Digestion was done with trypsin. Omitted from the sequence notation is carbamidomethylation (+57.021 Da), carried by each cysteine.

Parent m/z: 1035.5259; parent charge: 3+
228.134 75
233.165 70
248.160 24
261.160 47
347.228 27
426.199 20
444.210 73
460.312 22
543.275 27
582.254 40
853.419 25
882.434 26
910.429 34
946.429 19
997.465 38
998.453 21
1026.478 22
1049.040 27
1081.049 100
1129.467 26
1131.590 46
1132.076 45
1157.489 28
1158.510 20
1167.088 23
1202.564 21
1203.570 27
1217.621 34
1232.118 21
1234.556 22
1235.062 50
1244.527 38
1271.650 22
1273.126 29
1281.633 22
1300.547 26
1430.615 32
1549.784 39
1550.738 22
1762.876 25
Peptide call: NITDVQTATPSTINVYDVM(ox)NHNTVIVTK, probable
Chemical formula: C133H218N36O47S; Calculated monoisotopic mass: 3103.5496 Da; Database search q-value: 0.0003; Neutral mass: 3103.556 Da
Annotation:
228.134 75 b2
233.165 70 unknown
248.160 24 y2
261.160 47 unknown
347.228 27 y3
426.199 20 b4-H2O
444.210 73 b4
460.312 22 y4
543.275 27 b5
582.254 40 unknown
853.419 25 unknown
882.434 26 unknown
910.429 34 unknown
946.429 19 unknown
997.465 38 unknown
998.453 21 unknown
1026.478 22 unknown
1049.040 27 unknown
1081.049 100 y19++
1129.467 26 unknown
1131.590 46 y20++
1132.076 45 unknown
1157.489 28 unknown
1158.510 20 unknown
1167.088 23 y21++
1202.564 21 unknown
1203.570 27 unknown
1217.621 34 y22++
1232.118 21 unknown
1234.556 22 unknown
1235.062 50 unknown
1244.527 38 unknown
1271.650 22 unknown
1273.126 29 y23-NH3++
1281.633 22 y23++
1300.547 26 unknown
1430.615 32 unknown
1549.784 39 y13
1550.738 22 unknown
1762.876 25 y15